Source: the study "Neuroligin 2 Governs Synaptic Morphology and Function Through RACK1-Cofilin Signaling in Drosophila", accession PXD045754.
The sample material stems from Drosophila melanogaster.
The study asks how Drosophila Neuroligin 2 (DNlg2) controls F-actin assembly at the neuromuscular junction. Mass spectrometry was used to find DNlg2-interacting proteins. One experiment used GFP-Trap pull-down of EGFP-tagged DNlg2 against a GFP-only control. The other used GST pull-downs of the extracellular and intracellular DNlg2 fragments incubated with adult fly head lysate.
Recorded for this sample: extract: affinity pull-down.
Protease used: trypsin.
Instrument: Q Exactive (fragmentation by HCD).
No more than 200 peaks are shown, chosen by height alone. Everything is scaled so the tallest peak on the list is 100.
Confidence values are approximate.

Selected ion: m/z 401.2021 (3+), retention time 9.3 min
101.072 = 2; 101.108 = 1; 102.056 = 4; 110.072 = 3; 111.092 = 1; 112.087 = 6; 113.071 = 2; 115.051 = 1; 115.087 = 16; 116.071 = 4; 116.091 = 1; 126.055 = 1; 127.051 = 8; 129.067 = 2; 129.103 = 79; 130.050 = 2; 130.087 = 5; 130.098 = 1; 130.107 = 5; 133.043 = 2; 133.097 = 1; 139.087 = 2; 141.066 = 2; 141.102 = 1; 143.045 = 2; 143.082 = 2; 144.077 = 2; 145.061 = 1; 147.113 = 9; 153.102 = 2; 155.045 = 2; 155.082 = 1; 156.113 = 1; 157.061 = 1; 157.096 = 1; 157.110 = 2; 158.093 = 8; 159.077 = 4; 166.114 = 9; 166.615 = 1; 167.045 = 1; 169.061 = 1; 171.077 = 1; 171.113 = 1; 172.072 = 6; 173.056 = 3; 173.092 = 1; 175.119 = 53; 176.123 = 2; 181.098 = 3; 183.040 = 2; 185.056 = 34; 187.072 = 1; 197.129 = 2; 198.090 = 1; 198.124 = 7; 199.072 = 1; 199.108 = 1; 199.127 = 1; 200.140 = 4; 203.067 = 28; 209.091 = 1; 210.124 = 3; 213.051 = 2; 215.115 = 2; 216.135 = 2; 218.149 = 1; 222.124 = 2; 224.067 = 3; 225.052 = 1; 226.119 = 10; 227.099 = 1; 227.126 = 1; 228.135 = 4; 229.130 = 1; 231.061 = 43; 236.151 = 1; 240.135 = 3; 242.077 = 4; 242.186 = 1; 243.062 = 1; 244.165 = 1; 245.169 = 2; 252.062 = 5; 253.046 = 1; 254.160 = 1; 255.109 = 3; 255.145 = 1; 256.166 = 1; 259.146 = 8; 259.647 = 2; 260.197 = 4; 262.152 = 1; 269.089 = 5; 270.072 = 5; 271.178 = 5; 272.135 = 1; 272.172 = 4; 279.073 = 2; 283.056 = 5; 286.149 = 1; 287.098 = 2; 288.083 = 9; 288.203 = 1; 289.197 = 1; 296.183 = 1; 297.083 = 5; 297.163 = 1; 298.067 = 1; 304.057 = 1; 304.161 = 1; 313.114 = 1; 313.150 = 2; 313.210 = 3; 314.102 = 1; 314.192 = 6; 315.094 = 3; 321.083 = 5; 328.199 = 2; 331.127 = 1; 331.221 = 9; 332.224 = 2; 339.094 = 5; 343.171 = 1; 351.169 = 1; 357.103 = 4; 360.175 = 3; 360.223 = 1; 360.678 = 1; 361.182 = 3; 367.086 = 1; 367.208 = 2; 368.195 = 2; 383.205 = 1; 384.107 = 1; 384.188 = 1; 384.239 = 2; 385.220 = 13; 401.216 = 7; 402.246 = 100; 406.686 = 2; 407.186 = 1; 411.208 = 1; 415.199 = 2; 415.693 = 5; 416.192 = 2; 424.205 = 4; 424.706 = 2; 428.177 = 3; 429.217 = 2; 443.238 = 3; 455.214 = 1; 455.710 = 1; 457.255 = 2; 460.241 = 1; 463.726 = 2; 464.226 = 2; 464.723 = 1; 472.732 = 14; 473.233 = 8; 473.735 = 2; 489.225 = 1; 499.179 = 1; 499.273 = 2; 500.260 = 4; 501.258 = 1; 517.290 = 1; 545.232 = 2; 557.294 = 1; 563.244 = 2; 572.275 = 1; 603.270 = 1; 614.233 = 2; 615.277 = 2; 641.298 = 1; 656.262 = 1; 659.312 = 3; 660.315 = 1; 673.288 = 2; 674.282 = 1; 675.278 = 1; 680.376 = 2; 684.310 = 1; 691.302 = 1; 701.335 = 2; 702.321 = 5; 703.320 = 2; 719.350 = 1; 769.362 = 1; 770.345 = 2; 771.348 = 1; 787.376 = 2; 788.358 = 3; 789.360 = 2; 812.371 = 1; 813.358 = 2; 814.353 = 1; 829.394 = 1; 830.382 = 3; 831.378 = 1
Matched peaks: 175.119 (y1), 331.221 (y2), 166.114 (y2++), 517.290 (y4), 259.146 (y4++), 719.350 (y6), 360.175 (y6++), 424.205 (y7++), 472.732 (y8++), 130.050 (b1), 157.110 (y1-H2O), 158.093 (y1-NH3), 313.210 (y2-H2O), 314.192 (y2-NH3), 429.217 (y3-NH3), 215.115 (y3-NH3++), 499.273 (y4-H2O), 500.260 (y4-NH3), 701.335 (y6-H2O), 702.321 (y6-NH3), 351.169 (y6-H2O++), 829.394 (y7-H2O), 830.382 (y7-NH3), 415.199 (y7-H2O++), 415.693 (y7-NH3++), 463.726 (y8-H2O++), 240.135 (b2-H2O), 102.056 (a1), 313.114 (int QSD-H2O), 313.150 (int PQS), 331.127 (int QSD), 343.171 (int ADR), 428.177 (int PQSD), 101.072 (Q immonium), 101.108 (K immonium), 112.087 (R-NH3 immonium), 166.615 (y2++ isotope), 176.123 (y1 isotope), 259.647 (y4++ isotope), 332.224 (y2 isotope), 360.678 (y6++ isotope), 416.192 (y7-NH3++ isotope), 424.706 (y7++ isotope), 473.233 (y8++ isotope), 473.735 (y8++ 2nd isotope), 703.320 (y6-NH3 isotope), 831.378 (y7-NH3 isotope)
Proposed sequence: (ac)-SKPQSDADRR (confident)
Molecular formula: C47H80N18O19 | Error: -0.2 ppm | Matched intensity: 25% | Taxon: Drosophila melanogaster | Measured neutral mass: 1200.584 Da | Order not shown by the fragments: S5-D6, A7-D8